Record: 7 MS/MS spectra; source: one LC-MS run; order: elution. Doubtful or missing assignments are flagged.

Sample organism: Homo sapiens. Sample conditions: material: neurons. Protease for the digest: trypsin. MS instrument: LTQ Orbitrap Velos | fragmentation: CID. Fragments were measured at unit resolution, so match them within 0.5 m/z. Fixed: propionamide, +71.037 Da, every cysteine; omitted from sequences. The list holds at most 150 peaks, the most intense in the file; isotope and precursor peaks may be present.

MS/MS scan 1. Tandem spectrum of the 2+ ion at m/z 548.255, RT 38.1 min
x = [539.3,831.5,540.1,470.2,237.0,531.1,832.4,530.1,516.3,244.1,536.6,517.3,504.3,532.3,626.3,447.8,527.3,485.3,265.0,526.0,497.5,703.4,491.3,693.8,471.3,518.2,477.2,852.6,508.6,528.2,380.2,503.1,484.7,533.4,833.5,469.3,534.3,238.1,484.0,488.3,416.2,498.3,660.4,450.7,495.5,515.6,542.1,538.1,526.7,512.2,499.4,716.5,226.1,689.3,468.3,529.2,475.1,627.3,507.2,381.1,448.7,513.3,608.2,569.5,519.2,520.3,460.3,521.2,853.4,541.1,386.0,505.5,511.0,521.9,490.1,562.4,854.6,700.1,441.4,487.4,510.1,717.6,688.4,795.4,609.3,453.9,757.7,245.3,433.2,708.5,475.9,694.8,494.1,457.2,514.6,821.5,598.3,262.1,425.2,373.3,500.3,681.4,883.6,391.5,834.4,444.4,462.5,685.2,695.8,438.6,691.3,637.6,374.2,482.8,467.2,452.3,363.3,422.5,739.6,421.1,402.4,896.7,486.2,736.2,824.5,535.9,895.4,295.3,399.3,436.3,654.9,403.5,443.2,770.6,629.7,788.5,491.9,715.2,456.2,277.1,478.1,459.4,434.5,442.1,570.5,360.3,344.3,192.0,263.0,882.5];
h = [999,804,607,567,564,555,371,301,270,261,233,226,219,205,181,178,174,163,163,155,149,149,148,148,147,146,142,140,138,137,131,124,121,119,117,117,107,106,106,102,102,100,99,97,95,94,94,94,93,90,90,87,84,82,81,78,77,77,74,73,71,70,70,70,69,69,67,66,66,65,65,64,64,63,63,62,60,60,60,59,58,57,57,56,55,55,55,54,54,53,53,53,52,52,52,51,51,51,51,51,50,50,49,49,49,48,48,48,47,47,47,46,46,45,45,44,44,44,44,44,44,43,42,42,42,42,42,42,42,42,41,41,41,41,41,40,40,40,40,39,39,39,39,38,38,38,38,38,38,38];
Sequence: TYDM[+15.9949]VPEPK, firm
Annotated peaks: 226.1 is y(2)-H2O, 237.0 is a(2), 244.1 is y(2), 265.0 is b(2), 373.3 is y(3), 380.2 is b(3), 416.2 is y(7) 2+, 470.2 is y(4), 471.3 is y(4) M+1, 527.3 is b(4), 539.3 is precursor-H2O 2+, 608.2 is b(5)-H2O, 626.3 is b(5), 627.3 is b(5) M+1, 716.5 is y(6), 831.5 is y(7), 832.4 is y(7) M+1

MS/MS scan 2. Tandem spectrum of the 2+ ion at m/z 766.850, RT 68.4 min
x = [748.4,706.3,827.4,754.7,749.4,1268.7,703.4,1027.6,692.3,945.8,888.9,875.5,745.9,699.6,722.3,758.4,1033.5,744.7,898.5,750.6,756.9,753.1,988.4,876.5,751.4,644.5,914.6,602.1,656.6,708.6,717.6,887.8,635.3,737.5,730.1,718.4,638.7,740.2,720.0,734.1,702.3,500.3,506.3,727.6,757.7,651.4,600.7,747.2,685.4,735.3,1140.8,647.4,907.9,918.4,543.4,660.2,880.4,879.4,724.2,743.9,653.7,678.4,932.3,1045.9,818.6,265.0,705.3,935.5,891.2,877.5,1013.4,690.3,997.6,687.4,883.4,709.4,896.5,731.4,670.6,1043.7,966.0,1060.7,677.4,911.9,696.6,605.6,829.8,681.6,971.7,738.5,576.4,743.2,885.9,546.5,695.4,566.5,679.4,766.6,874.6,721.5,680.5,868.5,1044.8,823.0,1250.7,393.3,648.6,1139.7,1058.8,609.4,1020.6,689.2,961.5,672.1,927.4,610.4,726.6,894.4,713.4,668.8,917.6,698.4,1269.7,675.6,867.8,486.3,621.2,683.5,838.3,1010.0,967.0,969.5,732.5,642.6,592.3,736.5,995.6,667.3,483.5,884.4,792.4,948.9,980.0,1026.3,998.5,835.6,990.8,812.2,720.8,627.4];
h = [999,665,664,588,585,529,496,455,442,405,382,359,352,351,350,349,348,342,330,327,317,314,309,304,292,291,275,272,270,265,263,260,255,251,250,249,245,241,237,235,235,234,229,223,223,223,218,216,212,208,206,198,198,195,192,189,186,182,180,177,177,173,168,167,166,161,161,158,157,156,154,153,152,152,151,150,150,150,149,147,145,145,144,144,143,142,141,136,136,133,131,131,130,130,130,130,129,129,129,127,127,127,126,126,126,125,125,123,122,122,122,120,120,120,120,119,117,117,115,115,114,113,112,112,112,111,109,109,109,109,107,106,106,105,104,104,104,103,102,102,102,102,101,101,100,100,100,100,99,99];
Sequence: SLGQNPTEAELQDM, tentative
Annotated peaks: 393.3 is y(3), 500.3 is b(5), 506.3 is y(4), 635.3 is y(5), 698.4 is b(7), 706.3 is y(6), 827.4 is b(8), 898.5 is b(9), 1027.6 is b(10), 1033.5 is y(9), 1250.7 is b(12)-H2O, 1268.7 is b(12), 1269.7 is b(12) M+1

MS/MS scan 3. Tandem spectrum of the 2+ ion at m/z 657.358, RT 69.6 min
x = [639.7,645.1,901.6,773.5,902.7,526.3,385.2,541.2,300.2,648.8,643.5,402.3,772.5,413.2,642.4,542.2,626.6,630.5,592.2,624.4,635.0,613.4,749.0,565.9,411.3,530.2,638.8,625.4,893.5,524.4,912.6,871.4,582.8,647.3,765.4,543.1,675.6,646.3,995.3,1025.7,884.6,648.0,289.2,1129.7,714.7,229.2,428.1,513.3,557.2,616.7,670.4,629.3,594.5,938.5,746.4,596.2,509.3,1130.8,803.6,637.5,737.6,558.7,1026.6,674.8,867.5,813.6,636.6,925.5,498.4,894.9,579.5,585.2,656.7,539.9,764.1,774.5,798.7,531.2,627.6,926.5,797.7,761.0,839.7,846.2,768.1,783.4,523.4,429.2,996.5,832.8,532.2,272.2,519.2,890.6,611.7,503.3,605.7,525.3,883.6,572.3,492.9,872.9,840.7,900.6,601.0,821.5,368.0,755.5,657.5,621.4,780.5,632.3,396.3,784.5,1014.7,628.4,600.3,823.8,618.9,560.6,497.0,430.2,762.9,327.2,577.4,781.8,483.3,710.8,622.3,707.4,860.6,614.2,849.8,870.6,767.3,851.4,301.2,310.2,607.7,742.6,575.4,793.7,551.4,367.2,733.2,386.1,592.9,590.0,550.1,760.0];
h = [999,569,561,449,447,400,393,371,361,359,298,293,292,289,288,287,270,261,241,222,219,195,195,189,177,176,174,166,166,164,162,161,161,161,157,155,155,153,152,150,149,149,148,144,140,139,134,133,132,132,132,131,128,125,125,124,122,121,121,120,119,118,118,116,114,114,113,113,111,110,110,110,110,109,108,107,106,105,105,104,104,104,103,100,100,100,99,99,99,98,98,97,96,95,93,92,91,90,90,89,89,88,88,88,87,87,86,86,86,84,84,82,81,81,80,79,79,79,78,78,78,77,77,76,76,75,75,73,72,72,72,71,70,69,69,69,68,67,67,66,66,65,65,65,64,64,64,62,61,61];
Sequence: LADIQIEQ[+0.9840]LNR, firm
Annotated peaks: 272.2 is a(3) or y(2)-NH3, 289.2 is y(2), 300.2 is b(3), 385.2 is y(3)-NH3 or a(4), 402.3 is y(3), 413.2 is b(4), 541.2 is b(5), 648.8 is precursor-H2O 2+, 765.4 is b(7)-H2O, 773.5 is y(6), 774.5 is y(6) M+1, 783.4 is b(7), 901.6 is y(7), 912.6 is b(8), 1014.7 is y(8), 1129.7 is y(9), 1130.8 is y(9) M+1

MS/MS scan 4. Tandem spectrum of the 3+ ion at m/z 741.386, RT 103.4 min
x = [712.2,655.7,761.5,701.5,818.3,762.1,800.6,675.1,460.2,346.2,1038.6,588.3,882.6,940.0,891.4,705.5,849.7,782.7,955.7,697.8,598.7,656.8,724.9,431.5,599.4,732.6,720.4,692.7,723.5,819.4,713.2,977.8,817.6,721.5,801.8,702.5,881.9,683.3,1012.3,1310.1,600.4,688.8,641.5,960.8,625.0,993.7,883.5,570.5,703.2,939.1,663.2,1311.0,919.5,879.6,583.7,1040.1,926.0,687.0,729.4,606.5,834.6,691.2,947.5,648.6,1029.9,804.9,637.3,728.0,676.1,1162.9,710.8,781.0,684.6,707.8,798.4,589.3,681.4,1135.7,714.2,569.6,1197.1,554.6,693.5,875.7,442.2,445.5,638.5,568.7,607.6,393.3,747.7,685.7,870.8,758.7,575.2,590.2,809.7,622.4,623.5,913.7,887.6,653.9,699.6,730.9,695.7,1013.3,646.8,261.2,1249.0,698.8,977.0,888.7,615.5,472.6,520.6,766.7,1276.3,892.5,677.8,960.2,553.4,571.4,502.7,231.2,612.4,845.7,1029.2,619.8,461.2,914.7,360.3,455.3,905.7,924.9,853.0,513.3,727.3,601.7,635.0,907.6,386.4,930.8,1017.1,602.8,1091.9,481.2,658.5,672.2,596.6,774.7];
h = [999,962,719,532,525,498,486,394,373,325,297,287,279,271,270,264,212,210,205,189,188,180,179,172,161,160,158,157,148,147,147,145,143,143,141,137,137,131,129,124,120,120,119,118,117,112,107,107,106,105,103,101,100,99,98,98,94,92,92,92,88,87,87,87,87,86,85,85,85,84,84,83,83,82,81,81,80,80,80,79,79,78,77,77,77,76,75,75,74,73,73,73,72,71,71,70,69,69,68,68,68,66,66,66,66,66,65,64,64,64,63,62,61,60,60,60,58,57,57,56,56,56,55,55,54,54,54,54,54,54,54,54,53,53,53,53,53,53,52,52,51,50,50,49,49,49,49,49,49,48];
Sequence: IM[+15.9949]VAPDKDYFLIVIQNPTE, good
Annotated peaks: 231.2 is y(2)-H2O, 261.2 is b(2), 346.2 is y(3), 360.3 is b(3), 431.5 is b(4), 460.2 is y(4), 461.2 is y(4) M+1, 588.3 is y(5), 589.3 is y(5) M+1, 655.7 is b(11) 2+, 701.5 is y(6), 702.5 is y(6) M+1, 712.2 is b(12) 2+, 761.5 is b(13) 2+, 800.6 is y(7), 818.3 is b(14) 2+, 881.9 is b(15) 2+, 913.7 is y(8), 939.1 is b(16) 2+

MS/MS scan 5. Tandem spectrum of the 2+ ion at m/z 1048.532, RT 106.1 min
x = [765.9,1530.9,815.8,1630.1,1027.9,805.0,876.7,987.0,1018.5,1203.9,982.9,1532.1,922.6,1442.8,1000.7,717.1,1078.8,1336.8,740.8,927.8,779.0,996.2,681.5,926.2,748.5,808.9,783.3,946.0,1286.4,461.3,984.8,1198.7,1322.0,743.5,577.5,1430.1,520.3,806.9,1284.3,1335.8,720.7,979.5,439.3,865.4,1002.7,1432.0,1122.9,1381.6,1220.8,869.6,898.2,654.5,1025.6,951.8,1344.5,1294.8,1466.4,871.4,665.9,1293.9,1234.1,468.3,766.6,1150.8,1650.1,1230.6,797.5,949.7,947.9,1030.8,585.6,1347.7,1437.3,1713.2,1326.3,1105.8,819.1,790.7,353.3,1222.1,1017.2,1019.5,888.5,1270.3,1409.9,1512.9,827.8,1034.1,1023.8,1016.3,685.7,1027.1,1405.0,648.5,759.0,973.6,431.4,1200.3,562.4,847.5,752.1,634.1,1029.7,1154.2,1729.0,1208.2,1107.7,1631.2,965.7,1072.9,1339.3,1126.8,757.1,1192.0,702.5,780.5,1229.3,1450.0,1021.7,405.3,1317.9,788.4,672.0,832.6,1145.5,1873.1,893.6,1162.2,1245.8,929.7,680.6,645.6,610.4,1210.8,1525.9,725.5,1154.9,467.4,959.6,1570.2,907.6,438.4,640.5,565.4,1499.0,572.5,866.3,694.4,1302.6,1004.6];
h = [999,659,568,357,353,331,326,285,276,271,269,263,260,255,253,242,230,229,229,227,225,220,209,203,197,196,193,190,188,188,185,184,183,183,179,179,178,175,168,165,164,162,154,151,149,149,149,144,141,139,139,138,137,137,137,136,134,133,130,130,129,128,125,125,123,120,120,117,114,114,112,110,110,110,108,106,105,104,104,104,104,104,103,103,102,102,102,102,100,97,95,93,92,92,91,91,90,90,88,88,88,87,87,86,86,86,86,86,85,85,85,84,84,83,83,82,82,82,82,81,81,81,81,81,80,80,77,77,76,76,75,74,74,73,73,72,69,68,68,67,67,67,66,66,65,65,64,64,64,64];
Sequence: TAFQEALDAAGDKLVVVDFS, firm
Annotated peaks: 431.4 is b(4)-NH3, 467.4 is y(4), 577.5 is b(5), 648.5 is b(6), 743.5 is b(7)-H2O, 765.9 is b(15) 2+, 815.8 is b(16) 2+, 876.7 is b(8), 929.7 is b(9)-H2O, 1000.7 is b(10)-H2O, 1004.6 is y(9)-NH3, 1021.7 is y(9), 1078.8 is y(10), 1220.8 is y(12), 1335.8 is y(13), 1432.0 is b(14), 1512.9 is b(15)-H2O, 1530.9 is b(15), 1630.1 is b(16), 1631.2 is b(16) M+1, 1729.0 is b(17)

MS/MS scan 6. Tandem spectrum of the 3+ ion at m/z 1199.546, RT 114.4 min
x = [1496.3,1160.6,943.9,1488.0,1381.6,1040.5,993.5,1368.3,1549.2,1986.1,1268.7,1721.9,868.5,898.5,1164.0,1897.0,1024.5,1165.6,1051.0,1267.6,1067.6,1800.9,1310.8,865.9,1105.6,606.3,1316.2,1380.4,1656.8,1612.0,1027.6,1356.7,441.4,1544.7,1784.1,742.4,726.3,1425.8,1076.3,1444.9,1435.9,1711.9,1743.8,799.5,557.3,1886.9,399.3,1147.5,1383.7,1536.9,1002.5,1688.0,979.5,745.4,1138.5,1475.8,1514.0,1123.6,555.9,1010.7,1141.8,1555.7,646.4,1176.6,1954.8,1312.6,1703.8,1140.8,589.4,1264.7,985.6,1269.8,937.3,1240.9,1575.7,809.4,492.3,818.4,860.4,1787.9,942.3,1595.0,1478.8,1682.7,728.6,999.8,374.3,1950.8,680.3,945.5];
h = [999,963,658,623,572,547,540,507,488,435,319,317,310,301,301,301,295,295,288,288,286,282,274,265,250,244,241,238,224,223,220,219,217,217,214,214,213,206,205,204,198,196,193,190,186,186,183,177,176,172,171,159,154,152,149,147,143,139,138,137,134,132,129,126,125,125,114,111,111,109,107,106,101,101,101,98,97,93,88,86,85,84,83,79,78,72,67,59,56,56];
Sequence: SLGQNPTEAELQDM[+15.9949]INEVDADGNGTIDFPEFLT, good
Annotated peaks: 606.3 is y(5), 680.3 is b(7)-H2O, 799.5 is a(8), 809.4 is b(8)-H2O, 868.5 is y(7), 898.5 is b(9), 943.9 is b(17) 2+, 993.5 is b(18) 2+, 1027.6 is b(10), 1051.0 is b(19) 2+, 1123.6 is b(11)-NH3, 1140.8 is b(11), 1268.7 is b(12), 1269.8 is b(12) M+1, 1310.8 is y(12), 1383.7 is b(13), 1425.8 is y(13), 1478.8 is y(14)-H2O, 1496.3 is b(28) 2+, 1544.7 is b(29) 2+, 1682.7 is b(31) 2+, 1886.9 is b(17), 1986.1 is b(18)

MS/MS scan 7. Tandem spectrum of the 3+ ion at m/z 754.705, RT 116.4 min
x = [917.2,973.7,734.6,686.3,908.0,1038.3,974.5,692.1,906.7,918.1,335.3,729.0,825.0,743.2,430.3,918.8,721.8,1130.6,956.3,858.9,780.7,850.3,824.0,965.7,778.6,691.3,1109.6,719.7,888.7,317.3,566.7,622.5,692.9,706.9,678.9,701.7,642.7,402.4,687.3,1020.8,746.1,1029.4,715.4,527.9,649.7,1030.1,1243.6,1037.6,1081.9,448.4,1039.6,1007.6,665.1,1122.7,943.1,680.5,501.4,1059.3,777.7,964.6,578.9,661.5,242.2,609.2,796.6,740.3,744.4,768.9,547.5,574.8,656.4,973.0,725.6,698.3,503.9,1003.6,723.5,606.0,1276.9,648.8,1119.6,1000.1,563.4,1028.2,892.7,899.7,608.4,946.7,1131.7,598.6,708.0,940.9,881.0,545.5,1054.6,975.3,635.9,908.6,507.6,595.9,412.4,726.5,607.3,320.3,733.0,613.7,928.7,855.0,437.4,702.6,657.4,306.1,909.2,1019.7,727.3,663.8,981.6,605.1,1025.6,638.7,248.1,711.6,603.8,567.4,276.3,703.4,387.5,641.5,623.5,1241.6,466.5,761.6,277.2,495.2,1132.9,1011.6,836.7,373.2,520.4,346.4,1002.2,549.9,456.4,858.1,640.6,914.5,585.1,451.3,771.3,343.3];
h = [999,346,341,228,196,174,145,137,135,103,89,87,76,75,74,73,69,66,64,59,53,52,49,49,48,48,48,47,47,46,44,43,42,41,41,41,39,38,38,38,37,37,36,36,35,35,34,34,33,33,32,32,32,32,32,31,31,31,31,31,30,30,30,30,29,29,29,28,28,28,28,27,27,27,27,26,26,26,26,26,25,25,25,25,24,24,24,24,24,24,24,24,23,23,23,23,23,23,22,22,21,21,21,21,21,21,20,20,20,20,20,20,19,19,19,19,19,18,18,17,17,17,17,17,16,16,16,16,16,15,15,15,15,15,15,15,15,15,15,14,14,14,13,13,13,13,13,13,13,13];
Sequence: TSQIGESFEEILEETVISTK + a sodium ion in place of a proton (+21.982 Da) (site open), good
Annotated peaks: 335.3 is y(3), 448.4 is y(4), 686.3 is b(7)-NH3, 687.3 is b(7)-NH3 M+1, 734.6 is b(13)-H2O 2+, 824.0 is y(14) 2+, 906.7 is y(8), 908.0 is b(16) 2+, 917.2 is y(16) 2+, 973.7 is y(17) 2+, 1130.6 is b(10), 1131.7 is b(10) M+1, 1243.6 is b(11)